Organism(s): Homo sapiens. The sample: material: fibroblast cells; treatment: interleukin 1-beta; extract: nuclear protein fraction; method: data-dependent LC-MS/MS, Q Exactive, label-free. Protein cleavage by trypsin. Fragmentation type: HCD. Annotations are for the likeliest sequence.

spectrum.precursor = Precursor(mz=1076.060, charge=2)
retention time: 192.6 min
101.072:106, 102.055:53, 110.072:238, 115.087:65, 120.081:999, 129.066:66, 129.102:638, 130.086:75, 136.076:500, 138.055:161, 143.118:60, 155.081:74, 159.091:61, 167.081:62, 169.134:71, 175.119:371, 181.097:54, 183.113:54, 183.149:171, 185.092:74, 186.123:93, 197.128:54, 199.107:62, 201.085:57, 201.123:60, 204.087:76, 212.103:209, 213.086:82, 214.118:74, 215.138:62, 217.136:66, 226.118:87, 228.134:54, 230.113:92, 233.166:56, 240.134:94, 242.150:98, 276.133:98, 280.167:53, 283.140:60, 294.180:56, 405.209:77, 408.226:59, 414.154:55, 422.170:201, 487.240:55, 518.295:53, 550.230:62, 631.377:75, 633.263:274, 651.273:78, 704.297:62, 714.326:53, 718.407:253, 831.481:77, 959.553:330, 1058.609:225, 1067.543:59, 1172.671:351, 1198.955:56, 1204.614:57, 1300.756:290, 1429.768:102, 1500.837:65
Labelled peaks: imm. Q at 101.072, imm. E at 102.055, imm. F at 120.081, imm. Y at 136.076, y1+ at 175.119, internal LS-H2O at 183.113, internal NV-CO at 186.123, internal LT-H2O at 197.128, internal AE at 201.085, internal LS at 201.123, internal QT-H2O at 212.103, internal NV at 214.118, internal LT at 215.138, internal VQ at 228.134, internal QT at 230.113, internal QL at 242.150, internal FQ at 276.133, y3+ at 405.209, b3+ at 422.170, y4+ at 518.295, b4+ at 550.230, y5+ at 631.377, b5-H2O+ at 633.263, b5+ at 651.273, b6-H2O+ at 704.297, y6+ at 718.407, y8+ at 959.553, y9+ at 1058.609, precursor-NH3++ at 1067.543, y10+ at 1172.671, y11+ at 1300.756, y13+ at 1500.837
Best candidate: (-17.03)-QYFQTAEKNVQLSLLTER
Confidence: 99%
Molecular formula: C96H151N25O31
Calculated mass: 2150.1008 Da
From protein: Double-strand break repair protein MRE11 (MRE11, P49959)
Protein positions: 435-452
Taxon: Homo sapiens
Neutral mass: 2150.105 Da
Order not shown by the fragments: Q1-F3, A6-E7, Q11-L12, T16-E17